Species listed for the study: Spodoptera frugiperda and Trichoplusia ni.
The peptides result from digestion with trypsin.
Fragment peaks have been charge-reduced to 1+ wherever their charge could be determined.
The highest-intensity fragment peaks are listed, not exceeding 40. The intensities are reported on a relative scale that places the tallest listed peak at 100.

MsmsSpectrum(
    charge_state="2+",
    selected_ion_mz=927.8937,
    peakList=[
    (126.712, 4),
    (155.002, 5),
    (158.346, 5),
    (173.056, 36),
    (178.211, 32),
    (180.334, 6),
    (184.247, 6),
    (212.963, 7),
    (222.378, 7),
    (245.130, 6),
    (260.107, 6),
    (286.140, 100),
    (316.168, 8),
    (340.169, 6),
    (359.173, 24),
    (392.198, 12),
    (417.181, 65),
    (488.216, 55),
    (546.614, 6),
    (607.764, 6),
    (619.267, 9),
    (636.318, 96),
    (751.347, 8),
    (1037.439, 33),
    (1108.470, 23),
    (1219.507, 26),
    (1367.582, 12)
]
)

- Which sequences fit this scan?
  [Carbamyl]-ELMAMQAGNDDPFNMK
Confidence in the match: 90%
Other candidates: none found

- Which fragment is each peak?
  286.140 is b2 | 636.318 is y5 | 417.181 is b3 | 488.216 is b4 | 173.056 is b1 | 1037.439 is y9 | 1219.507 is y11-NH3 | 359.173 is internal-PFN | 1108.470 is y10 | 1367.582 is y12 | 392.198 is y3 | 619.267 is b5 | 751.347 is y6 | 316.168 is internal-LMA | 245.130 is internal-PF | 260.107 is internal-MQ

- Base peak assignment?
  m/z 286.140 corresponds to b2, i.e. the first 2 residues (EL), charge 1+.

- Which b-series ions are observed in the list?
  b1, b2, b3, b4 and b5.

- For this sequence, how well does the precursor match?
  Error -1.0 ppm vs. calculated m/z 927.8946.